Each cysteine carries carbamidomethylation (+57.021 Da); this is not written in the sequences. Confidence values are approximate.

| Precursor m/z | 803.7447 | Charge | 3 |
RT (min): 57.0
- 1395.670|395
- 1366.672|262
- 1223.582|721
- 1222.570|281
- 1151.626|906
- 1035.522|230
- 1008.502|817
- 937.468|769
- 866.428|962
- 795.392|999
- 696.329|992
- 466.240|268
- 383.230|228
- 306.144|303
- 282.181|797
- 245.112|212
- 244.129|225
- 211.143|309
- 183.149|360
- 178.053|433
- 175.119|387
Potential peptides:
- VTVTSDTPLTTDAVAAAVTEAGYR (confidence 90%)
Chemical formula: C103H169N27O39; Error: +2.1 ppm; Explained intensity: 63%; Bond coverage: 7 of 23; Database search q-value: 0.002; Precursor neutral mass: 2408.212 Da; Residues the ladder does not order: V1-V14, T19-E20, A21-Y23
Fragment annotation: 175.119: y1; 183.149: PL-CO internal; 211.143: PL internal; 282.181: b3-H2O; 383.230: b4-H2O; 466.240: y4; 696.329: y6; 795.392: y7; 866.428: y8; 937.468: y9; 1008.502: y10

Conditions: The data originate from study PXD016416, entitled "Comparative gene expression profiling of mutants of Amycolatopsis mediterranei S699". The analysed material came from Amycolatopsis mediterranei S699. Conditions of this sample: material: cells. Cleaved with trypsin. Measurements were performed with Q Exactive as the instrument.